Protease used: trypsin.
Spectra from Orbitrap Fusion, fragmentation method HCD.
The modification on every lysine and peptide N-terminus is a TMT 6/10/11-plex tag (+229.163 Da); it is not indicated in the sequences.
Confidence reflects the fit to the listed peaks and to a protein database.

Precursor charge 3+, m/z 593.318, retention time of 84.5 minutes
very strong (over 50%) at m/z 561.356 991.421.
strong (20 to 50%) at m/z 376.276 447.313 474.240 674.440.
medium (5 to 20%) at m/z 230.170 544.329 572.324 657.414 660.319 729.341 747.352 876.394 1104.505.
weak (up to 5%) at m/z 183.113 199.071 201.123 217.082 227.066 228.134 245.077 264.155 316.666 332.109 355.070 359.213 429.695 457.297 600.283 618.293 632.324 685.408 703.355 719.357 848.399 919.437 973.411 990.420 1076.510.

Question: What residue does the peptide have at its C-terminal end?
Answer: Lysine, written K.

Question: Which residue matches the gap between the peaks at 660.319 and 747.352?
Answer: For a gap of 87.033, the match is serine (S), with residue mass 87.032.

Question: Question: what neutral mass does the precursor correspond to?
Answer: The m/z less the proton mass (1.00728), all multiplied by 3, is 1776.932 Da.

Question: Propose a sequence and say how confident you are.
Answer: EDWSEDILNAK (99%)

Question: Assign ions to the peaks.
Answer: y1 +K 376.276, y2 +A 447.313, y3 +N 561.356, y4 +L 674.440, b1 +E 359.213, b2 +D 474.240, b3 +W 660.319, b4 +S 747.352, b5 +E 876.394, b6 +D 991.421, b7 +I 1104.505, y3-NH3 544.329, y4-NH3 657.414, b4-H2O 729.341, b6-H2O 973.411, a3 632.324, a4 719.357, a5 848.399, a7 1076.510, int SE-H2O 199.071, int SE 217.082, int ED-H2O 227.066, int LN 228.134, int ED 245.077, int SED 332.109, cleaved tag 230.170

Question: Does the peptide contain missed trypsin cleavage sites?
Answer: No.